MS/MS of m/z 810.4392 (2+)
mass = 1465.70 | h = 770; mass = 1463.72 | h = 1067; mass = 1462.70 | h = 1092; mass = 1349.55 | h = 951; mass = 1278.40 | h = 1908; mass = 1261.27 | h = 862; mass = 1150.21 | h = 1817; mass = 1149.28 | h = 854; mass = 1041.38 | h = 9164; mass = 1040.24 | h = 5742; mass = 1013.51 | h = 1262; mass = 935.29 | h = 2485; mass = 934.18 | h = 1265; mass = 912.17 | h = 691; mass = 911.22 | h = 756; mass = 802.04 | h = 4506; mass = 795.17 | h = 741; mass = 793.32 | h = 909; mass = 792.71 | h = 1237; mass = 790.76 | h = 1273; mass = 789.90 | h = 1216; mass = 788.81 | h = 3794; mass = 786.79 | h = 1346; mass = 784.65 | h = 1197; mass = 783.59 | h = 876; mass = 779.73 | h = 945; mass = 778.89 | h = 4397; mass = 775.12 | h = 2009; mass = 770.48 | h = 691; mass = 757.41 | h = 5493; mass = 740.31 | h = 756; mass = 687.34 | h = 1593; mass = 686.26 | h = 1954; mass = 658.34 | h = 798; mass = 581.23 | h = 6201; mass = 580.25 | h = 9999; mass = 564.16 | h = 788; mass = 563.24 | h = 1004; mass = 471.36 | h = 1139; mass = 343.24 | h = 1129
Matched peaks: {"580.25": "y(5)", "934.18": "y(8)", "1149.28": "y(11)", "343.24": "b(1)", "471.36": "b(2)", "686.26": "b(5)", "783.59": "b(6)", "911.22": "b(7)", "1040.24": "b(8)", "563.24": "y(5)-NH3", "658.34": "a(5)"}
Peptide call: [+229.1629]-LQGGTPQEPPNPR
Match probability: 99%
Mods: a TMT 6/10/11-plex tag on the N-terminus
Molecular formula: C67[13C]4H115N20[15N]O22
Intensity explained: 29%
Bonds covered: 6 of 12
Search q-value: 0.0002
Species: Homo sapiens

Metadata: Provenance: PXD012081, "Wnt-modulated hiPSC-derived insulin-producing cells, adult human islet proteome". Taxonomy: Homo sapiens. Experimental condition: run type: fraction series; material: hiPSC-derived pancreatic endocrine cells and adult pancreatic islets (mixed in TMT pool); extract: basic pH reversed-phase peptide fraction. Digest: trypsin. Mass spectrometer: Orbitrap Fusion. Fragmentation method: CID. Fragment m/z values are accurate only to about 0.5.